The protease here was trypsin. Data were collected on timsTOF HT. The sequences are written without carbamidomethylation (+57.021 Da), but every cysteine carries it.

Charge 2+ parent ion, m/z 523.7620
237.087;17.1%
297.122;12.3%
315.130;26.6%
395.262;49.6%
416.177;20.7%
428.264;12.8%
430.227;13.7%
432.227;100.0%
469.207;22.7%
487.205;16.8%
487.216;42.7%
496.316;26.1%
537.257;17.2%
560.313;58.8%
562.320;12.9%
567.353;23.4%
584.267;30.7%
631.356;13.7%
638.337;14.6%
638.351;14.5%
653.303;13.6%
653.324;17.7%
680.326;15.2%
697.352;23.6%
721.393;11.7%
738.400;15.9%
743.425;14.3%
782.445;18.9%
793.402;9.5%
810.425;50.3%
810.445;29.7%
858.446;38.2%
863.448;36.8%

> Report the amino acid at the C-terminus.
M (methionine).

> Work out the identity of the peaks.
237.087: y2 +AM(ox)
560.313: y5 +PLL
631.356: y6 +A
416.177: b4
487.216: b5 +A
584.267: b6 +P
697.352: b7 +L
810.445: b8 +L
496.316: y5-CH4SO
567.353: y6-CH4SO
469.207: b5-H2O
680.326: b7-NH3
793.402: b8-NH3
782.445: a8
297.122: int ANE-H2O
315.130: int ANE

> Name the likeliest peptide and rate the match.
TANEAPLLAM(ox)
Confidence: near certain